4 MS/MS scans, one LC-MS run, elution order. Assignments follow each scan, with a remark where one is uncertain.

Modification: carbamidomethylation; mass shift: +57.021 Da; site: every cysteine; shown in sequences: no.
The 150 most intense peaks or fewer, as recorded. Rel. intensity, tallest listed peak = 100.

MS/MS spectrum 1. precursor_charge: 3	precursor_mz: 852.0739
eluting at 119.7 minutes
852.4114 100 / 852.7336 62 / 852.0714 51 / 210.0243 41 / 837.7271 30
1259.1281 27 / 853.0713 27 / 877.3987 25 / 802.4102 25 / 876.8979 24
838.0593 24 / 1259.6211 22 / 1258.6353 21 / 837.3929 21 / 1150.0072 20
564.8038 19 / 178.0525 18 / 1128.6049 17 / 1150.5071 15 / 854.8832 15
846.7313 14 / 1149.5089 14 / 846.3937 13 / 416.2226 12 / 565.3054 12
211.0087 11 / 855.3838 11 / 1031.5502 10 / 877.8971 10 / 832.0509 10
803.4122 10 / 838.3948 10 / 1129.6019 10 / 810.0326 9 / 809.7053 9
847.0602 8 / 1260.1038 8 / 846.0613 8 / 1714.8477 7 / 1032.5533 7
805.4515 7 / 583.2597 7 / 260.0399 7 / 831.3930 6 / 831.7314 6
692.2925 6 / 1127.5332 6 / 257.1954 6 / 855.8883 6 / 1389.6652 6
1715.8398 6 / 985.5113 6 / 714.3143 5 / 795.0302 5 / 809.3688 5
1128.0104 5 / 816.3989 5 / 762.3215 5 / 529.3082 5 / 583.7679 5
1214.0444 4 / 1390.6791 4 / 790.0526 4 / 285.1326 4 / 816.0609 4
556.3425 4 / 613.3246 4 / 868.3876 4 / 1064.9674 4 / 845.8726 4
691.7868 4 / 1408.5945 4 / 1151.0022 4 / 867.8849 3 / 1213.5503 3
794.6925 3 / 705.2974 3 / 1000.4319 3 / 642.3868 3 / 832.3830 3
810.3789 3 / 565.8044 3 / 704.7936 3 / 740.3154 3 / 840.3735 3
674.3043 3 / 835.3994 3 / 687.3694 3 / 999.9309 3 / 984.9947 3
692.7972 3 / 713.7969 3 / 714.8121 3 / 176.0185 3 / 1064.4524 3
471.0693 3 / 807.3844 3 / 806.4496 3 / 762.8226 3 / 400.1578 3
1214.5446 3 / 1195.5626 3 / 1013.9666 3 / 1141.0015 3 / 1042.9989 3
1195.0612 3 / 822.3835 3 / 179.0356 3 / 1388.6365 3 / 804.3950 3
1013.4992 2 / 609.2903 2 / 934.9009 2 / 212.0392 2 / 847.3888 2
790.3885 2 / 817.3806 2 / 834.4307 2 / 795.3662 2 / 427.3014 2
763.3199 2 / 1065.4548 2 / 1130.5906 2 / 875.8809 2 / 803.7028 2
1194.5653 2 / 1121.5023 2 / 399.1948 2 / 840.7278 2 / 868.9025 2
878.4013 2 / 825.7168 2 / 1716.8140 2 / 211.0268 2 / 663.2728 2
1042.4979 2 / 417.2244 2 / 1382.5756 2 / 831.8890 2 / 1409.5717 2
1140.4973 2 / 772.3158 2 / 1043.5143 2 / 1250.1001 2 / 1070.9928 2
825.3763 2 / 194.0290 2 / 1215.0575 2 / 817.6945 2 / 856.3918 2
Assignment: KKGLEMDPIDCTPPEYILPGSR, carrying a calcium ion in place of two protons (+37.947 Da) at an undetermined site
Reliability: high
Labelled peaks: 416.2226 y4, 529.3082 y5, 642.3868 y6, 805.4515 y7, 1031.5502 y9, 1128.6049 y10, 564.8038 y10^2, 1389.6652 y12, 1714.8477 y15, 999.9309 y17^2, 1064.4524 y18^2, 1149.5089 y20^2, 1213.5503 y21^2, 809.3688 y21^3, 257.1954 b2, 427.3014 b4, 556.3425 b5, 687.3694 b6, 840.3735 b7, 583.2597 b10^2, 663.2728 b11^2, 713.7969 b12^2, 762.3215 b13^2, 399.1948 y4-NH3, 1140.4973 y20-H2O^2, 1408.5945 b12-H2O, 1409.5717 b12-NH3, 704.7936 b12-H2O^2, 705.2974 b12-NH3^2, 846.0613 precursor-H2O^3, 852.0714 precursor^3, 417.2244 y4 iso1, 565.3054 y10^2 iso1, 565.8044 y10^2 iso2, 762.8226 b13^2 iso1, 763.3199 b13^2 iso2, 806.4496 y7 iso1, 809.7053 y21^3 iso1, 810.0326 y21^3 iso2, 846.3937 precursor-H2O^3 iso1, 846.7313 precursor-H2O^3 iso2, 847.0602 precursor-H2O^3 iso3, 852.4114 precursor^3 iso1, 1000.4319 y17^2 iso1, 1032.5533 y9 iso1, 1129.6019 y10 iso1, 1141.0015 y20-H2O^2 iso1, 1150.0072 y20^2 iso1, 1150.5071 y20^2 iso2, 1151.0022 y20^2 iso3, 1214.0444 y21^2 iso1, 1214.5446 y21^2 iso2, 1390.6791 y12 iso1, 1715.8398 y15 iso1

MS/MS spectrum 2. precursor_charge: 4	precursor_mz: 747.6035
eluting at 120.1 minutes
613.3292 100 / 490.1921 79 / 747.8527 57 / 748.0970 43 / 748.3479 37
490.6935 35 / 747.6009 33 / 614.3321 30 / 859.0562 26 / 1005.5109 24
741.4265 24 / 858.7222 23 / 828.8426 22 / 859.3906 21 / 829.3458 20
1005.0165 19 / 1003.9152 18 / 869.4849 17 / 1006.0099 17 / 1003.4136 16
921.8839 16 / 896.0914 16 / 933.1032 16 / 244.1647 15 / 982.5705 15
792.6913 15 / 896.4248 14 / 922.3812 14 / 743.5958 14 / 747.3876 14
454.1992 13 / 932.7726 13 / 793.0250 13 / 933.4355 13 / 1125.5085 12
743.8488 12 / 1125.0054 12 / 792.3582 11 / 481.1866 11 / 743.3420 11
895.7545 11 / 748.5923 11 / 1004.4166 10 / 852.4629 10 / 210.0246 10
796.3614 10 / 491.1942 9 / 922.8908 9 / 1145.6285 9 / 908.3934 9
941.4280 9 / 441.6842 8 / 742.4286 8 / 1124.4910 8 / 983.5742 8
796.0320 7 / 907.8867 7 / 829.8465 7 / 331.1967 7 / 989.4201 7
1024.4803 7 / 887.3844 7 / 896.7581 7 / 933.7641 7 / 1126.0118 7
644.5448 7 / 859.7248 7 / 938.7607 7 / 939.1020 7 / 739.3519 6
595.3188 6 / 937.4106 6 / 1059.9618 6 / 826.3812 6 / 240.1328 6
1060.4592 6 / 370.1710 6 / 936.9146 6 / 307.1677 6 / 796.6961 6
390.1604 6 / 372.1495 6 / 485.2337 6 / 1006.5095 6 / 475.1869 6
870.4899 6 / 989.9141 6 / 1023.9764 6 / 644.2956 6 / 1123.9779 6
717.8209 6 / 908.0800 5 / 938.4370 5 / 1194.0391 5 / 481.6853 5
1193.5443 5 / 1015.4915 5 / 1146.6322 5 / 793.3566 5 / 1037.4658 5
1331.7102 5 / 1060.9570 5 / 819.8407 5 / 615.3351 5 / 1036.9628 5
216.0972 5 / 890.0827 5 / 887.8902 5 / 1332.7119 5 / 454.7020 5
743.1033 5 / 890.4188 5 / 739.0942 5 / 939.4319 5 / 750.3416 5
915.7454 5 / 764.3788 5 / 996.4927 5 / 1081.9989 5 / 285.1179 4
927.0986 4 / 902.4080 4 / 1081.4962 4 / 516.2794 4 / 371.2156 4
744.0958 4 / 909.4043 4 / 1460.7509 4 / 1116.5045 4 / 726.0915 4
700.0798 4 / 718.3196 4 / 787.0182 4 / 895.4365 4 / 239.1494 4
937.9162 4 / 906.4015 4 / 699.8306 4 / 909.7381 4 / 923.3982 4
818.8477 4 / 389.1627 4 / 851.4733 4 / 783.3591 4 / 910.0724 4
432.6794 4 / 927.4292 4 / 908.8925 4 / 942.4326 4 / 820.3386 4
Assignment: SSQSLVHSNGNTYLNWY[+79.9663]LQKAGQSPK
Reliability: moderate
Labelled peaks: 244.1647 y2, 331.1967 y3, 516.2794 y5, 750.3416 y12^2, 1081.4962 y18^2, 1125.0054 y19^2, 1193.5443 y20^2, 796.0320 y20^3, 895.7545 y23^3, 938.4370 y24^3, 390.1604 b4, 1015.4915 y17-H2O^2, 285.1179 b3-H2O, 372.1495 b4-H2O, 485.2337 b5-H2O, 743.1033 precursor-H2O^4, 743.3420 precursor-NH3^4, 747.6009 precursor^4, 743.5958 precursor-NH3^4 iso1, 743.8488 precursor-NH3^4 iso2, 744.0958 precursor-NH3^4 iso3, 747.8527 precursor^4 iso1, 748.0970 precursor^4 iso2, 748.3479 precursor^4 iso3, 796.3614 y20^3 iso1, 796.6961 y20^3 iso2, 896.0914 y23^3 iso1, 896.4248 y23^3 iso2, 896.7581 y23^3 iso3, 1081.9989 y18^2 iso1, 1125.5085 y19^2 iso1, 1126.0118 y19^2 iso2, 1194.0391 y20^2 iso1

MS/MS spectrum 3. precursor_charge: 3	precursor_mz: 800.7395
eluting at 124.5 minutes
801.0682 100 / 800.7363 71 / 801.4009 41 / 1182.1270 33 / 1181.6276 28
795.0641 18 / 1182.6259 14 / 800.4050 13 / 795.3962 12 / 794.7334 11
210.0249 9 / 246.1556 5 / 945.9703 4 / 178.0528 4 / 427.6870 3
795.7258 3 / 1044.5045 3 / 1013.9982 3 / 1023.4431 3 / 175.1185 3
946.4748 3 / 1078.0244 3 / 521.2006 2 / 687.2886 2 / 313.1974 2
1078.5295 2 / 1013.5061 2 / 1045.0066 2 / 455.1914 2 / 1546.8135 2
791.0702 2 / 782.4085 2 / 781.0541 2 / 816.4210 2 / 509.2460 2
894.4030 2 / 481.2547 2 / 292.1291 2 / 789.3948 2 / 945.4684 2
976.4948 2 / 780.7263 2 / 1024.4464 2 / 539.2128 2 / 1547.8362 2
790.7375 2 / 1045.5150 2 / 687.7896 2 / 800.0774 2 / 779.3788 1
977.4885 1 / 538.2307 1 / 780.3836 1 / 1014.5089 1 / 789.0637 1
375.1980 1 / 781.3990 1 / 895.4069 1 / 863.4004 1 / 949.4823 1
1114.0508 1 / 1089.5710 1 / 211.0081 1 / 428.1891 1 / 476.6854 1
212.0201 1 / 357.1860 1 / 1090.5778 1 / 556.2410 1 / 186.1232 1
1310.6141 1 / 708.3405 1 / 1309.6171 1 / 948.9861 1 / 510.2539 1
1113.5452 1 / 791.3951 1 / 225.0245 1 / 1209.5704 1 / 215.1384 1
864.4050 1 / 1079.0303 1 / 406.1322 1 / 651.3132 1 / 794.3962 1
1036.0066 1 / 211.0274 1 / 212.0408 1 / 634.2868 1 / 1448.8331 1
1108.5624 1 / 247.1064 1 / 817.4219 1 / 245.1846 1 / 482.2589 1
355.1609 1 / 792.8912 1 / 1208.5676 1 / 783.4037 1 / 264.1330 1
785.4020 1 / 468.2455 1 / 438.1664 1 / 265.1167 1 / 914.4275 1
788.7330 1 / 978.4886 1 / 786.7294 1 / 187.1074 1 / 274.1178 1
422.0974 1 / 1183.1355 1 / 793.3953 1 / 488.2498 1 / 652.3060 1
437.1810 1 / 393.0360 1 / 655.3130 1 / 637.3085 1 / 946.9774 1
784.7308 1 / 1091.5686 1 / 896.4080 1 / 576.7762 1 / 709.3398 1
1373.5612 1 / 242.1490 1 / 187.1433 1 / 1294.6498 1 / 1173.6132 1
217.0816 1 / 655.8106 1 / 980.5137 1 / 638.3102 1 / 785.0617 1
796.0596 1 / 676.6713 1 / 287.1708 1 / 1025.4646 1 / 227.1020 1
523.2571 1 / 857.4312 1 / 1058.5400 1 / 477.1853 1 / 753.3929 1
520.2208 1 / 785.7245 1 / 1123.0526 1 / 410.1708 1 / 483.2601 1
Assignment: VGRPSNIGQAQPIIDQLAEEAR with a potassium ion in place of a proton (+37.956 Da); the site is not settled
Reliability: very low
Labelled peaks: 175.1185 y1, 246.1556 y2, 375.1980 y3, 816.4210 y7, 1044.5045 y19^2, 313.1974 b3, 792.8912 b15^2, 948.9861 b18^2, 1013.5061 b19^2, 1078.0244 b20^2, 1113.5452 b21^2, 357.1860 y3-H2O, 476.6854 y8-NH3^2, 794.7334 precursor-H2O^3, 800.7363 precursor^3, 477.1853 y8-NH3^2 iso1, 793.3953 b15^2 iso1, 795.0641 precursor-H2O^3 iso1, 795.3962 precursor-H2O^3 iso2, 795.7258 precursor-H2O^3 iso3, 801.0682 precursor^3 iso1, 801.4009 precursor^3 iso2, 817.4219 y7 iso1, 949.4823 b18^2 iso1, 1045.0066 y19^2 iso1, 1045.5150 y19^2 iso2, 1078.5295 b20^2 iso1, 1079.0303 b20^2 iso2, 1114.0508 b21^2 iso1

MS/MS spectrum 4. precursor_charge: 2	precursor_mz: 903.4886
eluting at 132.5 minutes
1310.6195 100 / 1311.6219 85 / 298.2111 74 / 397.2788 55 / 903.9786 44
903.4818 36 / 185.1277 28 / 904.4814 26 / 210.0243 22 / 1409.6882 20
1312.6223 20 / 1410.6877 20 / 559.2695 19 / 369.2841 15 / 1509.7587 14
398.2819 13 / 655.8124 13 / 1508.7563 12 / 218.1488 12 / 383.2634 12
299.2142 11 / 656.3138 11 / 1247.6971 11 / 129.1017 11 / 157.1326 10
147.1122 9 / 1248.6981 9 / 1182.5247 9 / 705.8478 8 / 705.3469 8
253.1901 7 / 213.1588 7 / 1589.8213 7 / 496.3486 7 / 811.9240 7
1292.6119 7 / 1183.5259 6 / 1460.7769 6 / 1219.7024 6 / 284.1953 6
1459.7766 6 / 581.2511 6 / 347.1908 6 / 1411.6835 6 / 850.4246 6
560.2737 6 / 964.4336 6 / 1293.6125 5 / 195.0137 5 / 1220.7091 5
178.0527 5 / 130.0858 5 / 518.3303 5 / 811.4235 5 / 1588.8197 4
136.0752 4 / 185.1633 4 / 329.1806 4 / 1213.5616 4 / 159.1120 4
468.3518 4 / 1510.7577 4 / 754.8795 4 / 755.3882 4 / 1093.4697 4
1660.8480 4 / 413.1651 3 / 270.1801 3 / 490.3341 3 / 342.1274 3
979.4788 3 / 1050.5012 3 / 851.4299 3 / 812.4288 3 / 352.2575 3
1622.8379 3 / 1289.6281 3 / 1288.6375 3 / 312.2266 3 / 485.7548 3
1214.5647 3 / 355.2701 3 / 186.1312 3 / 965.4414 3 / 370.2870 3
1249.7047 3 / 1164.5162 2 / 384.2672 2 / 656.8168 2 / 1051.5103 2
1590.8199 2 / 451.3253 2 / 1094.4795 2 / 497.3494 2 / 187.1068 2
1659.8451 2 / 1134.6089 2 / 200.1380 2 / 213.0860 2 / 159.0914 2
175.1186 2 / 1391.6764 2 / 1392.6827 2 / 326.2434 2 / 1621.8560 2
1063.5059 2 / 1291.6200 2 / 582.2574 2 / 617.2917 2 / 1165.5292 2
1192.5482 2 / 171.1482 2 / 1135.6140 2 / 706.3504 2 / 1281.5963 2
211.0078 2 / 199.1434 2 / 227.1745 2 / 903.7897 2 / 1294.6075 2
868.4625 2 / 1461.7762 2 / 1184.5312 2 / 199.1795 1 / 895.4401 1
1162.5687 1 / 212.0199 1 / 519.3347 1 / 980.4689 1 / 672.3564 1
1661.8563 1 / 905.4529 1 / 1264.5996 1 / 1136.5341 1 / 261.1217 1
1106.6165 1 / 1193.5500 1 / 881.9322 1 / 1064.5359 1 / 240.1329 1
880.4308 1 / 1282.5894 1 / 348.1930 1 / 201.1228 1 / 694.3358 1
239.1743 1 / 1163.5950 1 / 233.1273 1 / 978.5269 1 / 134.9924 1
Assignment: ALIVVPYAEGVIPDEAK, carrying a sodium ion in place of a proton (+21.982 Da) at an undetermined site
Reliability: high
Labelled peaks: 147.1122 y1, 218.1488 y2, 347.1908 y3, 559.2695 y5, 672.3564 y6, 1050.5012 y10, 1213.5616 y11, 1310.6195 y12, 655.8124 y12^2, 1409.6882 y13, 705.3469 y13^2, 1508.7563 y14, 754.8795 y14^2, 811.4235 y15^2, 185.1277 b2, 298.2111 b3, 397.2788 b4, 496.3486 b5, 978.5269 b9, 1134.6089 b11, 1247.6971 b12, 1459.7766 b14, 1588.8197 b15, 1659.8451 b16, 129.1017 y1-H2O, 130.0858 y1-NH3, 200.1380 y2-H2O, 201.1228 y2-NH3, 329.1806 y3-H2O, 1292.6119 y12-H2O, 1391.6764 y13-H2O, 157.1326 a2, 369.2841 a4, 468.3518 a5, 1106.6165 a11, 1219.7024 a12, 903.4818 precursor^2, 171.1482 VV-CO internal, 185.1633 IV-CO internal, 199.1434 VV internal, 199.1795 LI-CO internal, 213.0860 PD internal, 213.1588 IV internal, 227.1745 LI internal, 233.1273 PY-CO internal, 261.1217 PY internal, 270.1801 GVI internal, 312.2266 IVV internal, 326.2434 LIV internal, 342.1274 PDE internal, 413.1651 PDEA internal, 136.0752 imm. Y, 186.1312 b2 iso1, 299.2142 b3 iso1, 348.1930 y3 iso1, 370.2870 a4 iso1, 398.2819 b4 iso1, 497.3494 b5 iso1, 560.2737 y5 iso1, 656.3138 y12^2 iso1, 656.8168 y12^2 iso2, 705.8478 y13^2 iso1, 706.3504 y13^2 iso2, 811.9240 y15^2 iso1, 812.4288 y15^2 iso2, 903.9786 precursor^2 iso1, 904.4814 precursor^2 iso2, 1051.5103 y10 iso1, 1135.6140 b11 iso1, 1214.5647 y11 iso1, 1220.7091 a12 iso1, 1248.6981 b12 iso1, 1249.7047 b12 iso2, 1293.6125 y12-H2O iso1, 1294.6075 y12-H2O iso2, 1311.6219 y12 iso1, 1312.6223 y12 iso2, 1392.6827 y13-H2O iso1, 1410.6877 y13 iso1, 1411.6835 y13 iso2, 1460.7769 b14 iso1, 1461.7762 b14 iso2, 1509.7587 y14 iso1, 1510.7577 y14 iso2, 1589.8213 b15 iso1, 1590.8199 b15 iso2, 1660.8480 b16 iso1, 1661.8563 b16 iso2

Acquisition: Species listed for the study: Homo sapiens and Mus musculus. Digestion: trypsin. Run on Q Exactive.